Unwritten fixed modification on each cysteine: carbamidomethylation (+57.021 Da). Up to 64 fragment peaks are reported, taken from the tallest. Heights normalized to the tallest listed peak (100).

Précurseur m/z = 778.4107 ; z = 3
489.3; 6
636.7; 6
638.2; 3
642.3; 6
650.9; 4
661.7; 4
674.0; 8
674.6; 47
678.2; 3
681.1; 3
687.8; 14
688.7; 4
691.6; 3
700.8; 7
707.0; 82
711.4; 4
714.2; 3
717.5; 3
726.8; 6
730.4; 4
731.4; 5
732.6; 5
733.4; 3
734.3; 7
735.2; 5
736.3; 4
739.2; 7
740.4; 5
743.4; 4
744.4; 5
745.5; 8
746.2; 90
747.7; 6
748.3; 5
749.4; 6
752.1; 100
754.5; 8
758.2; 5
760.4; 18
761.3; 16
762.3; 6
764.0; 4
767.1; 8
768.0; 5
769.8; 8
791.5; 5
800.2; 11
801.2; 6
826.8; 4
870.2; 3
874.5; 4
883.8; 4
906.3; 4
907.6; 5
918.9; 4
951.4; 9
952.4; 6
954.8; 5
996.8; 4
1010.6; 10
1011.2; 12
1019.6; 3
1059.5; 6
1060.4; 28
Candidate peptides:
- SKPLAAS[+79.9663]PKPGALKESSDKVSR (moderate, 75%)
- SKPLAASPKPGALKES[+79.9663]SDKVSR (very low, 5%)
- something else (very low, 20%)
These differ only in where the modification sits.
Precursor neutral mass: 2332.210 Da
Fragment ions under the best match:
* 489.3 = y(4)
* 800.2 = y(15)++
* 1011.2 = y(19)++
* 674.6 = y(19)+++
* 707.0 = y(20)+++ +P
* 760.4 = y(7)-H2O
* 1010.6 = y(20)-H3PO4++
* 687.8 = y(13)++ or b(21)-H3PO4+++
* 746.2 = prec-H3PO4+++

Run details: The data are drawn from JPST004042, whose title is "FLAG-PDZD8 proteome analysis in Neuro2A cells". The biological material was derived from Mus musculus. Recorded for this sample: strain: Neuro2A; material: cells; extract: anti-FLAG immunoprecipitate, SDS-PAGE separated. Protease used: trypsin. Recorded on LTQ Orbitrap. Fragment m/z values are accurate only to about 0.5.